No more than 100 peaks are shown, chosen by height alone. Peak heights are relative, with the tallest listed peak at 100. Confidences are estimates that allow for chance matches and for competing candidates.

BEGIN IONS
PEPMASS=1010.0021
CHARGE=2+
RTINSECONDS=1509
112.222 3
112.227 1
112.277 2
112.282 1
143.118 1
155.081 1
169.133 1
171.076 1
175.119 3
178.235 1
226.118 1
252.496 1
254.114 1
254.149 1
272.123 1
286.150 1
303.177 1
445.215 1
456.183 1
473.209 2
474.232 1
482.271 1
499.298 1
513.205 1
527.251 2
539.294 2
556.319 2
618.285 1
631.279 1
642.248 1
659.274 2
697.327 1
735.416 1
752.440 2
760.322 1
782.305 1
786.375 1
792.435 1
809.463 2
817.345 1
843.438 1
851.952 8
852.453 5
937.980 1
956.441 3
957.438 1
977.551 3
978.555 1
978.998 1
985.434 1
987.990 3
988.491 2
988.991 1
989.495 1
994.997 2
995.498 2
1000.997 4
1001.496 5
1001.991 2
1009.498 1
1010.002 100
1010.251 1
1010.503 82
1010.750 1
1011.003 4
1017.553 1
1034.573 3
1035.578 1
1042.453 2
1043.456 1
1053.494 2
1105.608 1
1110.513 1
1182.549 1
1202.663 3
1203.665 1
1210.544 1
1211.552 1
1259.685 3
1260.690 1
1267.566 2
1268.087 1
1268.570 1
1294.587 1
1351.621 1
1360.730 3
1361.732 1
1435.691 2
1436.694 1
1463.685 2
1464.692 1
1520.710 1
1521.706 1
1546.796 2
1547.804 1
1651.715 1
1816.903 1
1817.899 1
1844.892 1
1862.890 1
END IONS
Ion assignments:
175.119 → y1 +R
303.177 → y3 +GA
499.298 → y5 +PV
556.319 → y6 +G
752.440 → y8 +PV
809.463 → y9 +G
977.551 → y11 +PA
1034.573 → y12 +G
1105.608 → y13 +A
1202.663 → y14 +P
1259.685 → y15 +G
1360.730 → y16 +T
1546.796 → y18 +GE
851.952 → y19(2+) +R
937.980 → y21(2+) +GD
473.209 → b4
659.274 → b6 +GE
760.322 → b7 +T
817.345 → b8 +G
985.434 → b10 +PA
1042.453 → b11 +G
1210.544 → b13 +PA
1267.566 → b14 +G
1463.685 → b16 +PV
1520.710 → b17 +G
1844.892 → b21
286.150 → y3-NH3
482.271 → y5-NH3
539.294 → y6-NH3
735.416 → y8-NH3
792.435 → y9-NH3
1017.553 → y12-NH3
843.438 → y19-NH3(2+)
456.183 → b4-NH3
513.205 → b5-NH3
642.248 → b6-NH3
445.215 → a4
631.279 → a6
957.438 → a10
1182.549 → a13
1435.691 → a16
1816.903 → a21
1000.997 → prec-H2O(2+)
1010.002 → prec(2+)
155.081 → int. GP
226.118 → int. GPA
254.149 → int. GPV
852.453 → y19(2+) 13C
978.555 → y11 13C
1001.496 → prec-H2O(2+) 13C
1001.991 → prec-H2O(2+) 13C2
1010.503 → prec(2+) 13C
1011.003 → prec(2+) 13C2
1035.578 → y12 13C
1043.456 → b11 13C
1203.665 → y14 13C
1211.552 → b13 13C
1260.690 → y15 13C
1268.570 → b14 13C
1361.732 → y16 13C
1436.694 → a16 13C
1464.692 → b16 13C
1521.706 → b17 13C
1547.804 → y18 13C
1817.899 → a21 13C
Peptide call: (cam)-SGDRGETGPAGPAGPVGPVGAR (confidence 0.90)
Chemical formula: C83H135N29O30 | Calculated mass: 2017.9930 Da | Error: -1.6 ppm | Share of listed intensity explained: 88% | Cleavages seen: 15 of 21 | Protein: Collagen alpha-1(I) chain (COL1A1, P02452) | Position in protein: 1063-1084 | Taxon: Homo sapiens | Precursor neutral mass: 2017.990 Da

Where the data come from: Material from Homo sapiens was analysed. The sample: material: annulus fibrosus; treatment: ex vivo explant culture with heavy arginine and lysine in hypoxia (1% oxygen); time: 7 days; medium: arginine- and lysine-free alpha-MEM with 10% dialysed FBS, Arg6 and Lys4. The protease here was trypsin. Spectra were recorded on Orbitrap Fusion Lumos using HCD fragmentation.